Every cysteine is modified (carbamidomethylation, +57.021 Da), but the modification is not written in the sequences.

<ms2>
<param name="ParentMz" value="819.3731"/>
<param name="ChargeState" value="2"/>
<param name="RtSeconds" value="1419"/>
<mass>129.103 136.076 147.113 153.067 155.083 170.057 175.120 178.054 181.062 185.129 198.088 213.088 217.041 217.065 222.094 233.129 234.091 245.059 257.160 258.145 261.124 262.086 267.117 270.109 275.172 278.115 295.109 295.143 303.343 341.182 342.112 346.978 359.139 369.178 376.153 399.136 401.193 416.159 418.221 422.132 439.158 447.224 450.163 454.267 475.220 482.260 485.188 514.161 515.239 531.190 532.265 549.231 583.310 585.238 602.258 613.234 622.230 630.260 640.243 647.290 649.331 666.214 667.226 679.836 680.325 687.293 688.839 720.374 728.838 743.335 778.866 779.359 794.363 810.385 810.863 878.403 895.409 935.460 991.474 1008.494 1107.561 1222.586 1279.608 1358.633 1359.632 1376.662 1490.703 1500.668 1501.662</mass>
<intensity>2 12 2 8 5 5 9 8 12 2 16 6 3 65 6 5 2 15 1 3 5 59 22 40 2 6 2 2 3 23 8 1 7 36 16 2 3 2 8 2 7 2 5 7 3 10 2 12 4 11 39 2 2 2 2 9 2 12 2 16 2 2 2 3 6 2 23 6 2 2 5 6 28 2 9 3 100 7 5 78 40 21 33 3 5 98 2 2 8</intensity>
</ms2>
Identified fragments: none made
Rank 1: not identified
Neutral mass: 1636.732 Da

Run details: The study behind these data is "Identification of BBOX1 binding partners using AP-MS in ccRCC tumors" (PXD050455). Taxon: Homo sapiens. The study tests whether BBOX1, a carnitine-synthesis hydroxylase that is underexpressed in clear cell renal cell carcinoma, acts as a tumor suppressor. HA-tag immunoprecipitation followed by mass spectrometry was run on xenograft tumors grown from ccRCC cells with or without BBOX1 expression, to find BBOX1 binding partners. Sample conditions: material: cell-derived xenograft tumor; extract: HA-agarose immunoprecipitate, tryptic digest. Digestion: trypsin. The instrument in this experiment was Q Exactive HF; ions were fragmented by HCD.